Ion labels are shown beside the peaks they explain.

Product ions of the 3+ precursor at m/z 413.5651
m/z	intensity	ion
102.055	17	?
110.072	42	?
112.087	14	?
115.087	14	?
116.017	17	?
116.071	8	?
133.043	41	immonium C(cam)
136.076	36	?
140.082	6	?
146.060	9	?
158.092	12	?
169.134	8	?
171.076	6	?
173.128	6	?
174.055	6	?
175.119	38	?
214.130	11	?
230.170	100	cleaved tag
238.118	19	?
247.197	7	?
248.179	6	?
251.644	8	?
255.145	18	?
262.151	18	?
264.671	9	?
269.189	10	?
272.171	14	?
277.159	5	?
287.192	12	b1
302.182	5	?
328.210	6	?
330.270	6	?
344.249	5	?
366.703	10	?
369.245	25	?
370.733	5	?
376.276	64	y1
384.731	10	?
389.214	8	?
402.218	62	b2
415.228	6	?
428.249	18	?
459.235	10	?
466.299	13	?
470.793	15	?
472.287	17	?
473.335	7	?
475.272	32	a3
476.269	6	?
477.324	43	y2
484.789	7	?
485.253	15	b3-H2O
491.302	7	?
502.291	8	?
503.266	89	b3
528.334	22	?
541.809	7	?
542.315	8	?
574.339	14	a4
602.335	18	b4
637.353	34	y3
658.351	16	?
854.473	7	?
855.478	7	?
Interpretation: (+229.16)-GDTVC(+57.02)TK(+229.16)
Posterior probability: 99%
Other contenders: none close
Modified residues: a TMT 6/10/11-plex tag on the N-terminus, carbamidomethylation on C5 and a TMT 6/10/11-plex tag on K7 | Chemical formula: C46[13C]8H93N11[15N]2O17S | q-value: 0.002 | From protein: Complement factor H (CFH, A0A8C0S2A6) | Protein positions: 247-253 | Species: Canis lupus | Neutral mass: 1237.673 Da | Order taken from the database: none

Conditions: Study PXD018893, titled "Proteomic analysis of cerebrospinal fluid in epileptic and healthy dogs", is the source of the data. The specimen is from Canis lupus familiaris. Cerebrospinal fluid proteomes of healthy dogs, dogs with idiopathic epilepsy with or without antiepileptic medication, and dogs with seizures due to structural brain abnormalities were compared. Individual samples were TMT-labelled and multiplexed with a pooled internal standard. Conditions of this sample: material: cerebrospinal fluid. The proteins underwent trypsin digestion. Spectrometer: Q Exactive Plus.